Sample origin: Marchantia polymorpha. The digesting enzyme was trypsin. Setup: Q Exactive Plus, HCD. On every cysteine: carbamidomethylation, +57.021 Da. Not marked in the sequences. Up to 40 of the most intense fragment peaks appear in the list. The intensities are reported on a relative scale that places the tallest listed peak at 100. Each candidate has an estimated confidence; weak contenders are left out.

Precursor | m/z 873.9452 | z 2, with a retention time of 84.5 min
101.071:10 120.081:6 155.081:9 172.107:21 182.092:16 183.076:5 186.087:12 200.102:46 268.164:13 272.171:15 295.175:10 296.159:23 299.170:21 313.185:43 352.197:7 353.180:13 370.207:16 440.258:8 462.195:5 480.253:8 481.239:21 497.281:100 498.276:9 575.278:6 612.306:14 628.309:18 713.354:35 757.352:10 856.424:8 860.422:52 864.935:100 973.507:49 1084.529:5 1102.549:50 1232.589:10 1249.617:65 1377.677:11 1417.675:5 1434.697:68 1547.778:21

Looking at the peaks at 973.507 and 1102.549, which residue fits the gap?
A gap of 129.042 fits glutamate (E), residue mass 129.043.

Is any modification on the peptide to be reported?
None.

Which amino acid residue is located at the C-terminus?
Arginine, R.

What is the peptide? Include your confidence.
QAIGQFELFTDGPAPR (confident)

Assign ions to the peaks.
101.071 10 a1
120.081 6 Imm-F
155.081 9 internal GP
172.107 21 a2
182.092 16 b2-H2O
183.076 5 b2-NH3
186.087 12 internal GQ
200.102 46 b2
268.164 13 none
272.171 15 y2
295.175 10 b3-H2O
296.159 23 b3-NH3
299.170 21 internal IGQ
313.185 43 b3
352.197 7 b4-H2O
353.180 13 b4-NH3
370.207 16 b4
440.258 8 y4
462.195 5 internal GQFE
480.253 8 b5-H2O
481.239 21 b5-NH3
497.281 100 y5
498.276 9 none
575.278 6 none
612.306 14 y6
628.309 18 b6-NH3
713.354 35 y7
757.352 10 b7-NH3
856.424 8 none
860.422 52 y8
864.935 100 prec-H2O 2+
973.507 49 y9
1084.529 5 y10-H2O
1102.549 50 y10
1232.589 10 b11-H2O
1249.617 65 y11
1377.677 11 y12
1417.675 5 y13-NH3
1434.697 68 y13
1547.778 21 y14

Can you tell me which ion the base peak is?
Identity of m/z 497.281: y5 - the last 5 residues (GPAPR), charge 1+.

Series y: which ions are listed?
y2, y4, y5, y6, y7, y8, y9, y10, y11, y12, y13 and y14.

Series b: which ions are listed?
b2, b3 and b4.

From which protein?
shikimate dehydrogenase (NADP(+)) (Mp_6g14360, A0AAF6BRY5), residues 487 to 502.